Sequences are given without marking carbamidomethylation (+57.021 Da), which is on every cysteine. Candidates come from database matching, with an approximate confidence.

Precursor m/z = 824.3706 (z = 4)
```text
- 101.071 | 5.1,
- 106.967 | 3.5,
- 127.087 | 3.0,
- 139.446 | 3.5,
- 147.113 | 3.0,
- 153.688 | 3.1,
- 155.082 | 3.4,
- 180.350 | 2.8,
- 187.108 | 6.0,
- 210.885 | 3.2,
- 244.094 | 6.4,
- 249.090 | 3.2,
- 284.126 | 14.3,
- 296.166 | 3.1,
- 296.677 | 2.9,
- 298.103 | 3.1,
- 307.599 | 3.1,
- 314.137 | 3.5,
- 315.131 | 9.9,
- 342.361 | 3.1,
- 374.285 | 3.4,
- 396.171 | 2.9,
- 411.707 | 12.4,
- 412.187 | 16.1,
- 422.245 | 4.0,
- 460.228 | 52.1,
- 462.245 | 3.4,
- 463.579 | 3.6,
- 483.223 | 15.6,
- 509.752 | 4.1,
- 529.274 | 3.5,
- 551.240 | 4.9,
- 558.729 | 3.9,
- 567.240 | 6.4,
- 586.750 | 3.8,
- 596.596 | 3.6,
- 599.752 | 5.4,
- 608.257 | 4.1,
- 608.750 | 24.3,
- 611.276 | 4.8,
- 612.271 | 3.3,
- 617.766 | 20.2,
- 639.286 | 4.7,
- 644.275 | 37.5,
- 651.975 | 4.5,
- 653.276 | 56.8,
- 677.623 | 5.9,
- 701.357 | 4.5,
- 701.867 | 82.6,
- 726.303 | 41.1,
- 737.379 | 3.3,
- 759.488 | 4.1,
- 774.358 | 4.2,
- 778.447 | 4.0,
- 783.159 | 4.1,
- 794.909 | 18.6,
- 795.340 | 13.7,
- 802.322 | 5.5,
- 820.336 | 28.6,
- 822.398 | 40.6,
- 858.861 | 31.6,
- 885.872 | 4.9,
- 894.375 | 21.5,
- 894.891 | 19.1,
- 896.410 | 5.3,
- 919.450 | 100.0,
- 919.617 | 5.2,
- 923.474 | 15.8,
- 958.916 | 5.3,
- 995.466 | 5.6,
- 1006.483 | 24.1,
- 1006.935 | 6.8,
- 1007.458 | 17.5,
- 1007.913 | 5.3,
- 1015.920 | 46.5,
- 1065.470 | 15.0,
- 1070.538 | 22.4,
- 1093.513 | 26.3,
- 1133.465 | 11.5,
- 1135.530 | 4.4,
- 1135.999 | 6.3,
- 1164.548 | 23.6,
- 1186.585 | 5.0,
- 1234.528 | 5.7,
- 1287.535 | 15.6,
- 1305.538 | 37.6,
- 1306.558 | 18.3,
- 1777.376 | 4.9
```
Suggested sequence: EFHHGPDPTDTAPGEQAQDVASSPPESSFQK isolated at M+1 - good
Chemical formula: C141H205N39O53
Monoisotopic mass: 3292.4545 Da
Intensity explained: 64%
Bonds covered: 17 of 30
Source protein: Endoplasmic reticulum resident protein 44 (ERP44, Q9BS26)
Residues: 359-389
Order not fixed by the main ion series: E1-H4, P6-D7, P8-D10, P13-Q16, P25-S28, F29-Q30
Peak assignments: 101.071 (imm(Q)) | 127.087 (int(GP-CO)) | 147.113 (y1) | 155.082 (int(GP)) | 244.094 (int(QD)) | 284.126 (int(PGE)) | 314.137 (int(DPT)) | 315.131 (int(GEQ)) | 396.171 (b3-H2O) | 411.707 (y7^2) | 422.245 (y3) | 460.228 (y8^2) | 551.240 (b4) | 567.240 (b10^2) | 596.596 (b17^3) | 608.257 (b5) | 608.750 (b11-H2O^2) | 611.276 (int(PGEQAQ)) | 617.766 (b11^2) | 639.286 (b18^3) | 644.275 (b12-H2O^2) | 653.276 (b12^2) | 677.623 (b19^3) | 802.322 (b7-H2O) | 820.336 (b7) | 822.398 (y7) | 858.861 (b16^2) | 885.872 (b17-NH3^2) | 894.375 (b17^2) | 919.450 (y8) | 1006.483 (y9) | 1006.935 (b19-H2O^2) | 1015.920 (b19^2) | 1065.470 (b20^2) | 1093.513 (y10) | 1133.465 (b10) | 1135.999 (b22-NH3^2) | 1164.548 (y11) | 1234.528 (b11) | 1287.535 (b12-H2O) | 1305.538 (b12)

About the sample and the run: In terms of species, the sample is from Homo sapiens. Sample details: strain: HCT116; material: cells; medium: SILAC RPMI 1640 with dialysed fetal bovine serum; method: triple SILAC, Q Exactive DDA Top12 proteome. Digested with trypsin. How were the ions fragmented? By HCD.